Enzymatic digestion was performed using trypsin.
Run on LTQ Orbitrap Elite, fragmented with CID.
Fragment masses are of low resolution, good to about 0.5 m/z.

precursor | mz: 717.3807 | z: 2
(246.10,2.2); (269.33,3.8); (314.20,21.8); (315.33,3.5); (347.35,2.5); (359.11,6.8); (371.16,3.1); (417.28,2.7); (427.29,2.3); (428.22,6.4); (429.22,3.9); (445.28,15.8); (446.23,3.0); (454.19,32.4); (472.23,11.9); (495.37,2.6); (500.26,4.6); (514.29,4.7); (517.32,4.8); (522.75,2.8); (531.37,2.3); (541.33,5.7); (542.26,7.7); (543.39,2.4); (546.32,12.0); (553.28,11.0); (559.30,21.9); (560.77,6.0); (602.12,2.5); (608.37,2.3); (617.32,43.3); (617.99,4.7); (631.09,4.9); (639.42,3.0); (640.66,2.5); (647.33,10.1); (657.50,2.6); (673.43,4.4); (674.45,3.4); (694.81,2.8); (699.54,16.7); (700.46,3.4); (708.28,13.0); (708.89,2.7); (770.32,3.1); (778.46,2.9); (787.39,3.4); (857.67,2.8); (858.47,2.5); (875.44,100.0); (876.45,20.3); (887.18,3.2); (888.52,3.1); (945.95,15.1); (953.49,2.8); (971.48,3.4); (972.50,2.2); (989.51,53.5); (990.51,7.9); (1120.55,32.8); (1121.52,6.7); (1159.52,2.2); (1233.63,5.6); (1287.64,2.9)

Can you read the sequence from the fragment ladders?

Precursor m/z 717.3807 at 2+ works out to 1432.747 Da neutral mass.

Take water plus a proton (19.018) as the start and read the y series from the C-terminus:
y ion 546.32: +527.30 = an open gap
y ion 647.33: +101.01 = T
y ion 778.46: +131.13 = M
y ion 875.44: +96.98 = P
y ion 989.51: +114.07 = N
y ion 1120.55: +131.04 = M
y ion 1233.63: +113.08 = L/I
MH+ - last y ion: 200.12 = a gap consistent with A + E, or C + P, or L/I + S, or T + V

b series, read from the N-terminus, starting from a proton (1.007):
b ion 314.20: +313.19 = an open gap
b ion 559.30: +245.10 = a gap consistent with M + N
b ion 787.39: +228.09 = a gap consistent with D + L/I, or E + V, or M + P, or N + N
b ion 888.52: +101.13 = T
b ion 1159.52: +271.00 = a gap consistent with D + R
b ion 1287.64: +128.12 = K/Q
MH+ - H2O - last b ion: 128.10 = K/Q

What the steps support is [gap 200.12]LMNPMT[gap 271.00](K/Q)(K/Q); they leave the rest open. Each L may be isoleucine.

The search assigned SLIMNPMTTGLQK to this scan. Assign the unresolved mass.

200.12: SL, 200.116 by calculation
271.00: TGL, 271.153 by calculation
The whole peptide comes to 1432.742 Da, against 1432.747 measured.

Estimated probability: 0.99
Peak labels: b3 314.20 | y3-NH3 371.16 | a4 417.28 | b4 or y4 445.28 | a5 531.37 | b5-H2O 541.33 | b5-NH3 542.26 | b5-NH3 isotope 543.39 | y5 546.32 | b5 559.30 | y10 2+ 560.77 | y11 2+ 617.32 | y6 647.33 | precursor-H2O 2+ 708.28 | b7-NH3 770.32 | y7 778.46 | b7 787.39 | y8 875.44 | y8 isotope 876.45 | b8 888.52 | y9 989.51 | y9 isotope 990.51 | y10 1120.55 | y10 isotope 1121.52 | b11 1159.52 | y11 1233.63 | b12 1287.64